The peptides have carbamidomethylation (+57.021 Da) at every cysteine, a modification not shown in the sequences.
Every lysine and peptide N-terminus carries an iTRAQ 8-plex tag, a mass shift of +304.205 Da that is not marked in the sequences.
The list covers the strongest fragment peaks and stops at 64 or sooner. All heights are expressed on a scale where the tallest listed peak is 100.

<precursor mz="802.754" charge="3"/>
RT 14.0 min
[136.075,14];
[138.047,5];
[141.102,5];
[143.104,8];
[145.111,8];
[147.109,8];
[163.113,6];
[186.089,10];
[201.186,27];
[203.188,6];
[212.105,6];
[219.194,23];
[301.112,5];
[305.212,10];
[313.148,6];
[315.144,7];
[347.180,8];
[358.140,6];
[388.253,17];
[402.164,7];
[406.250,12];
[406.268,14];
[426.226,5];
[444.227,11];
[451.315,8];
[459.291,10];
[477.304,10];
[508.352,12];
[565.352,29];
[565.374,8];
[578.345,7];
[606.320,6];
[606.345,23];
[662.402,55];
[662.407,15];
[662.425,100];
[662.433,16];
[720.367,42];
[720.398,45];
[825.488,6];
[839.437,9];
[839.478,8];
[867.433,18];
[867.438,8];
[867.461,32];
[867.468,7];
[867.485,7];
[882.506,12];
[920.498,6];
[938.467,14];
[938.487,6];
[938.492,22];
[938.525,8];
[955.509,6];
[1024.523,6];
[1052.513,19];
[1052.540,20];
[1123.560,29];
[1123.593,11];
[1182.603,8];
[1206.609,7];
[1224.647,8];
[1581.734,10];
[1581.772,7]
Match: TAENFANATGDQGYPGGK (almost certain, 99%)
Mods: only the fixed ones
Monoisotopic mass: 2405.2073 Da
Peaks accounted for:
136.075 → Y immonium
212.105 → internal-PGG
301.112 → internal-GDQ
305.212 → whole tag
358.140 → internal-GDQG
402.164 → internal-TGDQ
406.268 → b1
451.315 → y1
459.291 → b2-H2O
477.304 → b2
565.352 → y3
578.345 → a3
606.345 → b3
662.407 → y4
825.488 → y5
867.461 → b5
882.506 → y6
938.487 → b6
1052.540 → b7
1123.560 → b8
1182.603 → y9
1206.609 → b9-H2O
1581.734 → b13

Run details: Species of origin: Arachis hypogaea. Sample conditions: run type: fraction series; material: shell; extract: high-pH reversed-phase peptide fraction; itraq channels: mixed treatment conditions. The digesting enzyme was trypsin. Acquired on TripleTOF 5600.